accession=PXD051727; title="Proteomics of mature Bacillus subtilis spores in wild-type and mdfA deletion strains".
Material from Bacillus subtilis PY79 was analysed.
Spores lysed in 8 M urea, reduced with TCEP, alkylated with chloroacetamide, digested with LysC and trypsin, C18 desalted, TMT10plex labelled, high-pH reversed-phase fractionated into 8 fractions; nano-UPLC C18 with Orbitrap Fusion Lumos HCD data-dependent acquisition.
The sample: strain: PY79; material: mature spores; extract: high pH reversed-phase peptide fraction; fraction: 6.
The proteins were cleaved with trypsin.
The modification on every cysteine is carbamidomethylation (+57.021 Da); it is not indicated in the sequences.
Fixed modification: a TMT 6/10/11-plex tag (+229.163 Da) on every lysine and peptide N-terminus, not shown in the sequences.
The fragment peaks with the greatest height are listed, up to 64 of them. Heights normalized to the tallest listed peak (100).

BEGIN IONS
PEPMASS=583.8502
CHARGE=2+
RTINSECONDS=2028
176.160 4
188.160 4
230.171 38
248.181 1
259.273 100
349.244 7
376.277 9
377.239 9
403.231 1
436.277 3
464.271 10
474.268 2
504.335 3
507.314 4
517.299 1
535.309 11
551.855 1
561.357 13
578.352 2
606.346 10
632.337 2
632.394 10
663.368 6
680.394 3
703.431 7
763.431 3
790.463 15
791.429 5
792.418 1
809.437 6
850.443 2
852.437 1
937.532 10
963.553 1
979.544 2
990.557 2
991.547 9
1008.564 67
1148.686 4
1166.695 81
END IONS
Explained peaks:
- 376.28: y1
- 504.34: y2
- 561.36: y3
- 632.39: y4
- 703.43: y5
- 790.46: y6
- 377.24: b1
- 464.27: b2
- 535.31: b3
- 606.35: b4
- 663.37: b5
- 791.43: b6
- 517.30: b3-H2O
- 349.24: a1
- 436.28: a2
- 507.31: a3
- 578.35: a4
- 763.43: a6
- 1166.70: precursor
- 230.17: tag ion
Shortlist:
1) FSAAGQK 99%
PTMs: only the fixed ones; Calculated mass: 1165.6861 Da; Precursor error: -0.2 ppm; Backbone bonds with an ion: 6 of 6; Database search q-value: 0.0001; Protein match: Uncharacterized acyl--CoA ligase YtcI (ytcI, C0SPB0); Position in protein: 22-28